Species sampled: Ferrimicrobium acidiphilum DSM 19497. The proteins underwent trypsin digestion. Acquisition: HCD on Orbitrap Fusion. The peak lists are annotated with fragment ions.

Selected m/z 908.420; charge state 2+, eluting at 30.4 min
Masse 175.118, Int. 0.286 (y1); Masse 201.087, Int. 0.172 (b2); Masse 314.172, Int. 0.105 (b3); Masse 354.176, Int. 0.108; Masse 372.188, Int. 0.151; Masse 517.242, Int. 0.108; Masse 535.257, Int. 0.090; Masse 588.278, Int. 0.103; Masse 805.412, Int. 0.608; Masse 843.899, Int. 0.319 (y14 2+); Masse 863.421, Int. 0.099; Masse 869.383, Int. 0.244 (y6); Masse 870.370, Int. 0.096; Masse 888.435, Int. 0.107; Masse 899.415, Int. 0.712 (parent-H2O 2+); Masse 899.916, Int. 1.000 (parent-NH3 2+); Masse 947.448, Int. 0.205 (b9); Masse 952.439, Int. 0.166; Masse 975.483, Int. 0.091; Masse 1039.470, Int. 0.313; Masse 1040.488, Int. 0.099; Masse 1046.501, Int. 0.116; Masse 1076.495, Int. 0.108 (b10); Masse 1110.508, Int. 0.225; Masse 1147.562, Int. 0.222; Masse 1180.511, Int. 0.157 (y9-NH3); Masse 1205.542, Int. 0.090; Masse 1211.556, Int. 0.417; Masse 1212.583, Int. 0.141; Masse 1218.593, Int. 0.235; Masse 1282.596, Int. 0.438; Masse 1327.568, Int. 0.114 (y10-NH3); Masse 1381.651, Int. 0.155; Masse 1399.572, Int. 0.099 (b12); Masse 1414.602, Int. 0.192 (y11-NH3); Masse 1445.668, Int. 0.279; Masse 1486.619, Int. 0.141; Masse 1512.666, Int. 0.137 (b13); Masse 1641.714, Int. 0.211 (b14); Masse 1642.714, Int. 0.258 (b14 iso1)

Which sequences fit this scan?
EALASFGRDEC(+57.02)YLER 0.99

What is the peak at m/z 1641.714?
The peak at m/z 1641.714 is b14: the first 14 residues (EALASFGRDECYLE), charge 1+.

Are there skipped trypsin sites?
Missed sites: 1, after R8.

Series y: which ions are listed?
y1, y6 and y14.